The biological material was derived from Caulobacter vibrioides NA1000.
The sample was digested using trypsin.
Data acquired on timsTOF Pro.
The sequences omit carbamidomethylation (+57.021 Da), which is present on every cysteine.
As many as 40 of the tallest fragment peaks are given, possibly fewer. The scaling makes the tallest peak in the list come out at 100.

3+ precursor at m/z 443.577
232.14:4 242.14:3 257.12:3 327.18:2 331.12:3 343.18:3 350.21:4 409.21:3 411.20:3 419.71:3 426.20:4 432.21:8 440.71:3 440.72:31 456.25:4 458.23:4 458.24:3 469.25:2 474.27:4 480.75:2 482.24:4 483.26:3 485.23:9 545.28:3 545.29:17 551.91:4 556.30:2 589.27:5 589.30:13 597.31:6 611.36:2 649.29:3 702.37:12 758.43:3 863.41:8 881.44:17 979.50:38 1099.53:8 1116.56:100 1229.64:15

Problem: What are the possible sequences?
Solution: VIHVHERPEGR - almost certain, 99%

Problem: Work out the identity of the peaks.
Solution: y(2) (232.14), b(3) (350.21), y(7)-NH3(2+) (432.21), y(7)(2+) (440.72), y(4) (458.24), y(5)-NH3 (597.31), y(7)-NH3 (863.41), y(8) (979.50), y(9)-NH3 (1099.53), y(9) (1116.56), y(10) (1229.64)